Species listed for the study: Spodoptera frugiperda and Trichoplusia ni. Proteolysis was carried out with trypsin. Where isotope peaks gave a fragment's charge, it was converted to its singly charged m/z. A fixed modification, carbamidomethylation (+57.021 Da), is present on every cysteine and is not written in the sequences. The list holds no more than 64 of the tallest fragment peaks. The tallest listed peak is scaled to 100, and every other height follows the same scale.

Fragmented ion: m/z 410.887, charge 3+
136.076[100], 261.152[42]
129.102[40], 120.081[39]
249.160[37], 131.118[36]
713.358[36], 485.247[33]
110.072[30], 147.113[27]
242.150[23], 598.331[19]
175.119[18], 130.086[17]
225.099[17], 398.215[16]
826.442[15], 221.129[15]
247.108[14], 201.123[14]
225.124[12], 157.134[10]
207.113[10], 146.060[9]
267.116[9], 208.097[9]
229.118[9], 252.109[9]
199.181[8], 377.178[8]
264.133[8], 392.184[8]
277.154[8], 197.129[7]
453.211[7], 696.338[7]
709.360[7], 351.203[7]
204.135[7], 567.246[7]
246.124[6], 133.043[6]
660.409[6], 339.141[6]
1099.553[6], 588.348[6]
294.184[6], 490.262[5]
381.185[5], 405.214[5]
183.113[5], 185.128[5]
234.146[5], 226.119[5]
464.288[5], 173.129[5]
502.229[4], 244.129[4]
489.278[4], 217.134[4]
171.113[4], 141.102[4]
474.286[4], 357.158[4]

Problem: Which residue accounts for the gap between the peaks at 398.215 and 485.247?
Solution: The residue mass of serine (S) is 87.032, which matches the gap of 87.032.

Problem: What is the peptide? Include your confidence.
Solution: LQYLDISHNK
Confidence: 0.99

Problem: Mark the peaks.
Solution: 147.113 = y1, 261.152 = y2, 398.215 = y3, 485.247 = y4, 598.331 = y5, 713.358 = y6, 826.442 = y7, 242.150 = b2, 405.214 = b3, 129.102 = y1-18, 130.086 = y1-17, 244.129 = y2-17, 381.185 = y3-17, 696.338 = y6-17, 1099.553 = y9-18, 225.124 = b2-17, 173.129 = internal-IS-28, 183.113 = internal-IS-18, 201.123 = internal-IS, 225.099 = internal-SH, 229.118 = internal-LD, 249.160 = internal-YL-28, 252.109 = internal-HN, 277.154 = internal-YL, 339.141 = internal-SHN, 392.184 = internal-YLD, 453.211 = internal-DISH, 110.072 = imm(H), 136.076 = imm(Y)

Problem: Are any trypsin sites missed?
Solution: There are none.

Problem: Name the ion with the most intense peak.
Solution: The m/z 136.076 peak is imm(Y), meaning the immonium ion of tyrosine.

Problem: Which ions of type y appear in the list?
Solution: y1, y2, y3, y4, y5, y6 and y7.